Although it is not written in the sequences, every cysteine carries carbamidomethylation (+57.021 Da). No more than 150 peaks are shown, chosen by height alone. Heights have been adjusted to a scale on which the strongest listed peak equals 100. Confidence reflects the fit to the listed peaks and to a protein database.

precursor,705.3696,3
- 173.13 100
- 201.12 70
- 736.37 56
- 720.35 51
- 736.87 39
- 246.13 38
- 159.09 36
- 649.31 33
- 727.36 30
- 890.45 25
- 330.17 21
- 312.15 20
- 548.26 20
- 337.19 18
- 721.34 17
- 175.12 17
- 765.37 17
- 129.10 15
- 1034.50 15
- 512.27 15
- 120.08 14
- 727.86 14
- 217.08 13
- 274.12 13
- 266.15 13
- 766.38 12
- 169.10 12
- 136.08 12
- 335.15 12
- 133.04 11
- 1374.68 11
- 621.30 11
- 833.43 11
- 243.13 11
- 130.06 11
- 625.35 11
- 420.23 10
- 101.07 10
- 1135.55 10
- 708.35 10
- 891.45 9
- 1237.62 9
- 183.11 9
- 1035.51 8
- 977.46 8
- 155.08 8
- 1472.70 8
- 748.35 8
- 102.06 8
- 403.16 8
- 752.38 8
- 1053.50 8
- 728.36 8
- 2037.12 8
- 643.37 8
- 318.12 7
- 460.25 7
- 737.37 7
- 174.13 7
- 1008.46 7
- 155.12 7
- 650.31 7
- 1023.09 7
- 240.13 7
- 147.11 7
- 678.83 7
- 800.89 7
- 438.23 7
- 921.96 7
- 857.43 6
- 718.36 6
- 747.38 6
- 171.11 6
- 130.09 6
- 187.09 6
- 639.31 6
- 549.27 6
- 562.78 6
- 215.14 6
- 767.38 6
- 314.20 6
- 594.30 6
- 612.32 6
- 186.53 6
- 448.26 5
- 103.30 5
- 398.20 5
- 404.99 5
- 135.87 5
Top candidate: TVLSELPPAATGSGLATNVCR 0.99
Mods: only the fixed ones; Chemical formula: C89H152N26O31S; Calculated mass: 2113.0838 Da; Share of listed intensity explained: 65%; Bond coverage: 15 of 20; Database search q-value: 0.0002; Species: Homo sapiens; Precursor neutral mass: 2113.087 Da
Interpreted peaks: E immonium at 102.06; C(cam) immonium at 133.04; int. PA at 169.10; int. GL at 171.11; a2 at 173.13; a2 isotope at 174.13; y1 at 175.12; b2-H2O at 183.11; b2 at 201.12; int. EL-CO at 215.14; int. SE at 217.08; int. PAA at 240.13; int. EL at 243.13; int. PPA at 266.15; int. LSE-H2O at 312.15; b3 at 314.20; y2-NH3 at 318.12; int. LSE at 330.17; y2 at 335.15; int. PPAA at 337.19; int. PPAAT at 438.23; b5-H2O at 512.27; y4 at 548.26; b6-H2O at 625.35; y13^2 at 639.31; b6 at 643.37; y5 at 649.31; y5 isotope at 650.31; y14-H2O^2 at 678.83; y6 at 720.35; y6 isotope at 721.34; y15-H2O^2 at 727.36; y15-H2O^2 isotope at 727.86; y15-H2O^2 2nd isotope at 728.36; y15^2 at 736.37; y15^2 isotope at 736.87; y7 at 833.43; y17^2 at 857.43; y8 at 890.45; y10 at 1034.50; y10 isotope at 1035.51; y11 at 1135.55; y14 at 1374.68

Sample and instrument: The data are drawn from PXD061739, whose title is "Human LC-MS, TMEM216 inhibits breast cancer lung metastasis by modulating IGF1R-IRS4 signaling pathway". Source organism: Homo sapiens. Experimental condition: strain: 293FT; material: cells; genotype: Flag-TMEM216 expression; treatment: Flag pull-down, bait TMEM216; extract: anti-Flag affinity eluate, SDS-PAGE gel band. The protease used was trypsin. For these measurements the instrument was Q Exactive and fragmentation was done by HCD.